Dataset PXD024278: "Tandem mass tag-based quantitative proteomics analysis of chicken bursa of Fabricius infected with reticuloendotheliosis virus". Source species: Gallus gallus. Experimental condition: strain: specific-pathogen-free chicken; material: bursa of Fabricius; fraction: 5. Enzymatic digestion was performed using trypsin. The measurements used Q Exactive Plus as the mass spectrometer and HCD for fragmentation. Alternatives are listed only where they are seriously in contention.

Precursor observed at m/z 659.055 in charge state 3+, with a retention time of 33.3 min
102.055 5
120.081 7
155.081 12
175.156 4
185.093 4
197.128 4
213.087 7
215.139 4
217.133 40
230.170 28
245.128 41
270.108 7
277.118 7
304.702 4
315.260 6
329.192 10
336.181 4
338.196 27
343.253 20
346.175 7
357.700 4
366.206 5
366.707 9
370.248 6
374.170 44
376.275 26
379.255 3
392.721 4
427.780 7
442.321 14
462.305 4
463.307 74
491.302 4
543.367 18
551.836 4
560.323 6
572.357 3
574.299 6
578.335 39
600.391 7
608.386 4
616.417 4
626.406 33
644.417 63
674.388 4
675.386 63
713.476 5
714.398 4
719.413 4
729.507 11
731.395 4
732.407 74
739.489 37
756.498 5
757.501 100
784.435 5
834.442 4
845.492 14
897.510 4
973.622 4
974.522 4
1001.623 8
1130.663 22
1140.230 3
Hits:
  [TMT6plex]-IVTTLPFEIGPDSK[TMT6plex] 0.99
Modifications: a TMT 6/10/11-plex tag on the N-terminus and a TMT 6/10/11-plex tag on K14 | Formula: C86[13C]8H153N17[15N]2O26 | Bond coverage: 12 of 13 | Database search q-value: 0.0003 | Precursor neutral mass: 1974.143 Da | Order not shown by the fragments: P6-F7
Peaks accounted for: 102.055 [Imm-E], 120.081 [Imm-F], 155.081 [int. GP], 185.093 [int. PD-CO], 197.128 [int. TL-H2O], 213.087 [int. PD], 215.139 [int. TL], 217.133 [int. PF-CO], 230.170 [intact tag], 245.128 [int. PF], 270.108 [int. GPD], 277.118 [int. FE], 315.260 [a(1)], 329.192 [y(4)-H2O++], 338.196 [y(4)++], 343.253 [b(1)], 357.700 [y(5)-H2O++], 366.707 [y(5)++], 374.170 [int. PFE], 376.275 [y(1)], 442.321 [b(2)], 463.307 [y(2)], 543.367 [b(3)], 560.323 [y(3)-H2O], 578.335 [y(3)], 626.406 [b(4)-H2O], 644.417 [b(4)], 675.386 [y(4)], 714.398 [y(5)-H2O], 729.507 [a(5)], 732.407 [y(5)], 739.489 [b(5)-H2O], 757.501 [b(5)], 845.492 [y(6)], 973.622 [a(7)], 1001.623 [b(7)], 1130.663 [b(8)]